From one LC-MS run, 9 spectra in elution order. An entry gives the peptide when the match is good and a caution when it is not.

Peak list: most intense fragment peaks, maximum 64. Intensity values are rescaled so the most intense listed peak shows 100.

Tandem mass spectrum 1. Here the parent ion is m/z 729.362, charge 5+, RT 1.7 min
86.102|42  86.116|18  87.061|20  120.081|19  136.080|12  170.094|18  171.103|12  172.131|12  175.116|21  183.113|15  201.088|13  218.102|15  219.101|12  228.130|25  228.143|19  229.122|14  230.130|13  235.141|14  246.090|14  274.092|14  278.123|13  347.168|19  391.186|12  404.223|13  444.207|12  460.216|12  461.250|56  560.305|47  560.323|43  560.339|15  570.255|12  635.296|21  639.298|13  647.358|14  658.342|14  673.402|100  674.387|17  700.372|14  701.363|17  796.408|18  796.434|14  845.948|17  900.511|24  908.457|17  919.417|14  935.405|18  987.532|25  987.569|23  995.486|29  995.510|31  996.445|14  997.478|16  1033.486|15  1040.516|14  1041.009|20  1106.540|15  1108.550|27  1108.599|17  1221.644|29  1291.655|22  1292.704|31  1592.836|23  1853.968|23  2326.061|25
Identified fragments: 175.116: y1 | 404.223: y4 | 461.250: y5 | 560.323: y6 | 673.402: y7 | 900.511: y9 | 246.090: b2 | 639.298: b12++ | 987.532: y18-H2O++ | 120.081: imm F
Possible peptides:
1. NMPQNSHAIGNIIGGFM(+15.99)QANYNLLKNLIVGAGTR (toss-up)
Observed mass: 3641.774 Da

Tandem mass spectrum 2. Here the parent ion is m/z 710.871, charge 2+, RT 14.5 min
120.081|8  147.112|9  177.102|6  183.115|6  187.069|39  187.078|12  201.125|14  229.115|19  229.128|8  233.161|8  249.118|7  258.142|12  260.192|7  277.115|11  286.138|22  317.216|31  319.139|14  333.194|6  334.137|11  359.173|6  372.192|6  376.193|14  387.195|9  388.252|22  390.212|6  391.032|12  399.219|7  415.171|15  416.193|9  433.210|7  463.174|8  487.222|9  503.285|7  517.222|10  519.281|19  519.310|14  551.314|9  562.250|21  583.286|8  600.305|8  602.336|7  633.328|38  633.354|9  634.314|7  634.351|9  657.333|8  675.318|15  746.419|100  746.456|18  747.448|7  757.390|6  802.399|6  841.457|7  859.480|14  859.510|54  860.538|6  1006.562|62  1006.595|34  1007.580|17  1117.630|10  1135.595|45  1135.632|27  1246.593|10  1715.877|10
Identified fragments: 147.112: y1 | 260.192: y2 | 317.216: y3 | 388.252: y4 | 633.328: y6 | 746.419: y7 | 859.510: y8 | 1006.562: y9 | 1135.632: y10 | 187.069: b2 | 286.138: b3 | 562.250: b5 | 675.318: b6 | 657.333: b6-H2O | 258.142: a3 | 229.115: EV internal | 277.115: EF internal | 359.173: LNM internal | 503.285: EFIL internal | 120.081: imm F
Possible peptides:
1. GEVEFILNMAGLK (near certain)
Calculated mass: 1419.7432 Da | Intensity explained: 52% | Bond coverage: 10 of 12 | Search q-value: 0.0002 | Observed mass: 1419.727 Da

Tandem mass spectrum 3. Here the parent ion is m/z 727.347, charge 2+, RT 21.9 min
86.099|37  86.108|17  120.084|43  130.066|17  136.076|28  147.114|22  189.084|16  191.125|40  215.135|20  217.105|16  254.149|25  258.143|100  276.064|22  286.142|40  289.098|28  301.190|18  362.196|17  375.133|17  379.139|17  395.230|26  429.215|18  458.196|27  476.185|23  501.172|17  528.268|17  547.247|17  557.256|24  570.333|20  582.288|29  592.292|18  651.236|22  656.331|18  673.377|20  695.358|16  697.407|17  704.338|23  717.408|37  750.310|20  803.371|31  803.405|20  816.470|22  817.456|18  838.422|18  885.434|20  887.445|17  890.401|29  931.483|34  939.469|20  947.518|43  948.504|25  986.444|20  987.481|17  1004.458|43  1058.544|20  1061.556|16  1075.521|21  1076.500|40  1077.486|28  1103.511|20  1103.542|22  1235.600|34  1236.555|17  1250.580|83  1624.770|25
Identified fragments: 147.114: y1 | 570.333: y4 | 717.408: y5 | 816.470: y6 | 947.518: y7 | 1235.600: y9 | 379.139: b3 | 1058.544: y8-NH3 | 86.099: imm L/I | 120.084: imm F | 136.076: imm Y
Possible peptides:
1. AFC(+57.02)QMVFYFLK (near certain)
Calculated mass: 1452.6934 Da | Intensity explained: 20% | Bond coverage: 7 of 10 | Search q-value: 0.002 | Observed mass: 1452.679 Da

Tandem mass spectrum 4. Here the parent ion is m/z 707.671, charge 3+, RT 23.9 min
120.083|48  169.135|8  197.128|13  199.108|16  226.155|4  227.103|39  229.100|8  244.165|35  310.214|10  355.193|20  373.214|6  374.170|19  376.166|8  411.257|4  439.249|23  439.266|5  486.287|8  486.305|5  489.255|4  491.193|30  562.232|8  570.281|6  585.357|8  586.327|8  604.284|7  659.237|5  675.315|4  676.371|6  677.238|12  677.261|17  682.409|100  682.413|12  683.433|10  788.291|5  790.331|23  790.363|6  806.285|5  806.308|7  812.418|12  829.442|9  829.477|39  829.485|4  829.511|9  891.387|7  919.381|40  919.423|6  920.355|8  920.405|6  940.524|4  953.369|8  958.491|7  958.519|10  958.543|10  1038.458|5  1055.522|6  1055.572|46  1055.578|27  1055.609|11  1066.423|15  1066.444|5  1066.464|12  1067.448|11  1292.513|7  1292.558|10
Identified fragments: 244.165: y2 | 373.214: y3 | 486.287: y4 | 585.357: y5 | 682.413: y6 | 829.485: y7 | 958.519: y8 | 1055.578: y9 | 489.255: b4 | 604.284: b5 | 675.315: b6 | 790.331: b7 | 919.381: b8 | 1066.464: b9 | 1292.558: b11 | 226.155: y2-H2O | 355.193: y3-H2O | 940.524: y8-H2O | 891.387: a8 | 1038.458: a9 | 310.214: PVI internal | 374.170: EFP internal | 376.166: PMF internal | 491.193: PMFD internal | 562.232: PMFDA internal | 677.261: PMFDAD internal | 120.083: imm F
Possible peptides:
1. LPMFDADEFPEFPVIEPK (near certain)
Calculated mass: 2120.0176 Da | Intensity explained: 44% | Bond coverage: 13 of 17 | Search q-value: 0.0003 | Observed mass: 2119.991 Da

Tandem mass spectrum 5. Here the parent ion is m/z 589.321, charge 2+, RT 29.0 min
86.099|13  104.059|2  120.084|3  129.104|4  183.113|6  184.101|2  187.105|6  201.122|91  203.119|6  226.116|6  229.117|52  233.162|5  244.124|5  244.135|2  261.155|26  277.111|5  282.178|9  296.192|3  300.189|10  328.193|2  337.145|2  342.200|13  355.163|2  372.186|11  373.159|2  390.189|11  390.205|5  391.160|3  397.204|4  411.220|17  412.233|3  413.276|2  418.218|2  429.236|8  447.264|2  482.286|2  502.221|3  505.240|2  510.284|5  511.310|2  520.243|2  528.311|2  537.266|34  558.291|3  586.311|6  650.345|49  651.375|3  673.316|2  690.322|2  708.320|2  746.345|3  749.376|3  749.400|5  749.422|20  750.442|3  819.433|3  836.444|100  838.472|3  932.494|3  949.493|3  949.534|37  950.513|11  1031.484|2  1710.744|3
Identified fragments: 261.155: y2 | 390.205: y3 | 537.266: y4 | 650.345: y5 | 749.422: y6 | 836.444: y7 | 949.534: y8 | 229.117: b2 | 342.200: b3 | 429.236: b4 | 528.311: b5 | 372.186: y3-H2O | 520.243: y4-NH3 | 819.433: y7-NH3 | 932.494: y8-NH3 | 411.220: b4-H2O | 510.284: b5-H2O | 201.122: a2 | 187.105: SV internal | 282.178: LSV-H2O internal | 300.189: LSV internal | 391.160: FEN internal | 413.276: LLSV internal | 86.099: imm L/I
Possible peptides:
1. DLLSVLFENK (near certain)
Calculated mass: 1176.6390 Da | Intensity explained: 78% | Bond coverage: 7 of 9 | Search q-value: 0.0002 | Observed mass: 1176.627 Da

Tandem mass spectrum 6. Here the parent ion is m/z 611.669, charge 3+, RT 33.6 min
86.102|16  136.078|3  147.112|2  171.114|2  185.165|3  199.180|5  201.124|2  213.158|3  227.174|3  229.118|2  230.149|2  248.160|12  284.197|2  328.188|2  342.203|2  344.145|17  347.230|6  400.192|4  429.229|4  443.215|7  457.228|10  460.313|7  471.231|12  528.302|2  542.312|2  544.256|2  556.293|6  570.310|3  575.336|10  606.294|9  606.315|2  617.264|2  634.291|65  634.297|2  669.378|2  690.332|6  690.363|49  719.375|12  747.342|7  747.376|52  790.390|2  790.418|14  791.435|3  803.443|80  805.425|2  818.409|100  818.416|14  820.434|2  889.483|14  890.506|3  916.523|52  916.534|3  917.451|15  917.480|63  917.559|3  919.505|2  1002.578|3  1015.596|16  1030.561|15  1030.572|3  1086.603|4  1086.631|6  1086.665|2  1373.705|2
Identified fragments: 147.112: y1 | 248.160: y2 | 1086.631: y10 | 136.078: b2++ | 400.192: b3 | 471.231: b4 | 634.291: b5 | 747.376: b6 | 230.149: y2-H2O | 617.264: b5-NH3 | 606.294: a5 | 719.375: a6 | 342.203: LID internal | 344.145: IDD internal | 457.228: LIDD internal
Possible peptides:
1. RNEAYIGVLIDDLITK (toss-up)
2. RNEAYIGLVIDDLITK (long shot)
These differ by one swap of neighbours.
Observed mass: 1831.985 Da

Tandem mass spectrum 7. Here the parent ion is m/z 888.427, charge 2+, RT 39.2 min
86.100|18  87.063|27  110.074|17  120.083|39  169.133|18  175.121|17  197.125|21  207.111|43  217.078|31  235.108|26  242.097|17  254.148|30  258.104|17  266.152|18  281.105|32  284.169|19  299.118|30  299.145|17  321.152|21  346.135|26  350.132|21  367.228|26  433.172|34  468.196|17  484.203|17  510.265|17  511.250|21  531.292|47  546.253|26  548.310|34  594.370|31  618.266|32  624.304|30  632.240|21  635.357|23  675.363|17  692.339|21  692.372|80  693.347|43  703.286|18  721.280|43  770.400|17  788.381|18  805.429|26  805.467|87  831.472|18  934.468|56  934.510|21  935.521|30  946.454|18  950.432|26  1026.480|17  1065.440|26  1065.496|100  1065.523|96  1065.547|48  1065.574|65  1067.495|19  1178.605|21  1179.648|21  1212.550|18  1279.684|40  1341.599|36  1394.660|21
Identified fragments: 175.121: y1 | 548.310: y4 | 635.357: y5 | 692.372: y6 | 805.467: y7 | 934.510: y8 | 1065.547: y9 | 1178.605: y10 | 1279.684: y11 | 235.108: b2 | 321.152: y2-NH3 | 531.292: y4-NH3 | 675.363: y6-NH3 | 207.111: a2 | 120.083: imm F
Possible peptides:
1. FSFDTIMELGSPIYR (toss-up)
2. FSFDTIMELGSPLYR (toss-up)
Mass alone cannot separate the I and L versions.
Observed mass: 1774.839 Da

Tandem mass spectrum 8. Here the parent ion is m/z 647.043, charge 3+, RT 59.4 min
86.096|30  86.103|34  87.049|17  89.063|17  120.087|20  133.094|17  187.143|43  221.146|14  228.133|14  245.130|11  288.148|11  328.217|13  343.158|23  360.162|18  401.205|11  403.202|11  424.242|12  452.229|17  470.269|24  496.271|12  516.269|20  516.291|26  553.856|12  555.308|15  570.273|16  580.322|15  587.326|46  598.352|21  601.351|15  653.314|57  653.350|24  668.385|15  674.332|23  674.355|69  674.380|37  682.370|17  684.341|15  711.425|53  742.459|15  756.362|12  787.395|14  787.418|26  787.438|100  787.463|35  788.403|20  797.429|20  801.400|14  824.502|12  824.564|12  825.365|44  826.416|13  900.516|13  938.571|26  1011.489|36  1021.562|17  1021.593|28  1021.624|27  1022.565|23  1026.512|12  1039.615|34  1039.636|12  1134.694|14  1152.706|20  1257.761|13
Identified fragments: 403.202: y3 | 516.291: y4 | 587.326: y5 | 674.355: y6 | 787.438: y7 | 900.516: y8 | 598.352: b5 | 938.571: b8 | 1039.615: b9 | 1152.706: b10 | 1021.593: b9-H2O | 1134.694: b10-H2O | 668.385: b12-NH3++ | 86.096: imm L/I
Possible peptides:
1. KLNEIILNTILSALNNR (near certain)
Calculated mass: 1938.1262 Da | Intensity explained: 31% | Bond coverage: 8 of 16 | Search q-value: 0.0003 | Observed mass: 1938.107 Da

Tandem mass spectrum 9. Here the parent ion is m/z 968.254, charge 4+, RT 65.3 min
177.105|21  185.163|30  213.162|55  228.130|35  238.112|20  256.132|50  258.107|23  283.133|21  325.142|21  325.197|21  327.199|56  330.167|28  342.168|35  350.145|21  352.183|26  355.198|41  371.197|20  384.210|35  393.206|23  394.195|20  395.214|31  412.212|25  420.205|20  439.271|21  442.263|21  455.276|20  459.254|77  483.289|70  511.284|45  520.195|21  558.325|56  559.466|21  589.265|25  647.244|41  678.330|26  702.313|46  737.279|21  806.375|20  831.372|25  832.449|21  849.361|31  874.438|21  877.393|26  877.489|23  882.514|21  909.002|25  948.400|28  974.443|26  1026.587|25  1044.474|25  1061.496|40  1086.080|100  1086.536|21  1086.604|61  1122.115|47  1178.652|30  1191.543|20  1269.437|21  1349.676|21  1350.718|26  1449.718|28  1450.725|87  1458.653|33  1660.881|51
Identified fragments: 558.325: y5 | 1026.587: y9 | 1349.676: y11 | 1450.725: y12 | 1660.881: y14 | 909.002: y16++ | 1086.080: y20++ | 213.162: b2 | 877.393: b8 | 1061.496: b10 | 439.271: y4-H2O | 327.199: y6-H2O++ | 185.163: a2 | 228.130: AVG internal | 258.107: DAA internal | 412.212: PSAVG internal | 442.263: NIIT internal | 511.284: PSAVGV internal
Possible peptides:
1. LVESFDDAAILNNLLAPSAVGVPITC(+57.02)YQNIITGPRK (very likely)
Calculated mass: 3869.0397 Da | Intensity explained: 35% | Bond coverage: 10 of 35 | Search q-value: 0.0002 | Observed mass: 3868.987 Da

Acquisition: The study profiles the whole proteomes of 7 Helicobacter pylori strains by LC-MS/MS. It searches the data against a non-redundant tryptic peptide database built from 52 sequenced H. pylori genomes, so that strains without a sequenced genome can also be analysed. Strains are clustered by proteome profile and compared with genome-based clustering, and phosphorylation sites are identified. enzyme=trypsin.